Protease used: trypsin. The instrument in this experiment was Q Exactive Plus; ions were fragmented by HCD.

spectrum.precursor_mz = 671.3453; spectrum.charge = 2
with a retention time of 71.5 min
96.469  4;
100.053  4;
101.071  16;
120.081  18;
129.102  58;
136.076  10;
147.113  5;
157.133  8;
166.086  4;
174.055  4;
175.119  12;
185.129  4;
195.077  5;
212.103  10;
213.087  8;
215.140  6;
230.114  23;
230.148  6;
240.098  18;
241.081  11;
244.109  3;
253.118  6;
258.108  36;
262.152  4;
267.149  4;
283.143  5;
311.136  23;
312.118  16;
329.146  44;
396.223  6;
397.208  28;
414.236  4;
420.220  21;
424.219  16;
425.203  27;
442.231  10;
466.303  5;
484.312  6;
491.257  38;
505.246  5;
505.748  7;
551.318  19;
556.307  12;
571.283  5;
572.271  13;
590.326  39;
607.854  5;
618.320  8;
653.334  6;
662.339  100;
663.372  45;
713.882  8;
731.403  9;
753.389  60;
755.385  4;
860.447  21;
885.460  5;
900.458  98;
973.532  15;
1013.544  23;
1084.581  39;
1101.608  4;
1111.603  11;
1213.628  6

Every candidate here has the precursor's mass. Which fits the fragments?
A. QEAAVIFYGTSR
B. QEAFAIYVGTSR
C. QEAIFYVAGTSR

(C)

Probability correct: 0.99
Marked peaks:
* 101.071 = a_1
* 120.081 = imm(F)
* 136.076 = imm(Y)
* 157.133 = internal AI-CO
* 175.119 = y_1
* 185.129 = internal AI
* 230.114 = a_2
* 240.098 = b_2-H2O
* 241.081 = b_2-NH3
* 258.108 = b_2
* 262.152 = y_2
* 311.136 = b_3-H2O
* 312.118 = b_3-NH3
* 329.146 = b_3
* 414.236 = a_4
* 420.220 = y_4
* 424.219 = b_4-H2O
* 425.203 = b_4-NH3
* 442.231 = b_4
* 491.257 = y_5
* 571.283 = b_5-H2O
* 572.271 = b_5-NH3
* 590.326 = y_6
* 662.339 = parent-H2O++
* 753.389 = y_7
* 900.458 = y_8
* 1013.544 = y_9
* 1084.581 = y_10
* 1213.628 = y_11